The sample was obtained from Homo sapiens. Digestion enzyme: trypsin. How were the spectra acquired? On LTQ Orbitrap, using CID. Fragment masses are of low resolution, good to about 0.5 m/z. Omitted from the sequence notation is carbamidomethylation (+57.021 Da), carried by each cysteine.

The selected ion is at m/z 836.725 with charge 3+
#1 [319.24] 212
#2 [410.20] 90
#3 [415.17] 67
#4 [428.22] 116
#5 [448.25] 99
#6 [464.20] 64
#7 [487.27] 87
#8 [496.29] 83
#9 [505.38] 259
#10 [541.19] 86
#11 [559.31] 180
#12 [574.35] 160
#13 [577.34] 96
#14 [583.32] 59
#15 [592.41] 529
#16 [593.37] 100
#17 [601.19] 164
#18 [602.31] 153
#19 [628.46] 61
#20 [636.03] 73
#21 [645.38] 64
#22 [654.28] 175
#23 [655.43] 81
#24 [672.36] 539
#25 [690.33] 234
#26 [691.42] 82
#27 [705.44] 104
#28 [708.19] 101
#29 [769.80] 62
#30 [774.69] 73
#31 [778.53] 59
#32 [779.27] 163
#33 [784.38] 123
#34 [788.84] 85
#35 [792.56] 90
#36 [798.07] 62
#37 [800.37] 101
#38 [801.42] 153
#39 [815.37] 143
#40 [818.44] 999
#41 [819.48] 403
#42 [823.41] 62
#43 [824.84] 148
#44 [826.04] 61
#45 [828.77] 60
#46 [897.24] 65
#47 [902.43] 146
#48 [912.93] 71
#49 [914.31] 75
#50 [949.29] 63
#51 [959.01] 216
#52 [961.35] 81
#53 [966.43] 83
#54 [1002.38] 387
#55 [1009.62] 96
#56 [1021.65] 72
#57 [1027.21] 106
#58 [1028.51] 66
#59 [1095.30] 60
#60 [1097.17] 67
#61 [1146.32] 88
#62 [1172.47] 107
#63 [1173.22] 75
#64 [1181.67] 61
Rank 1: no confident match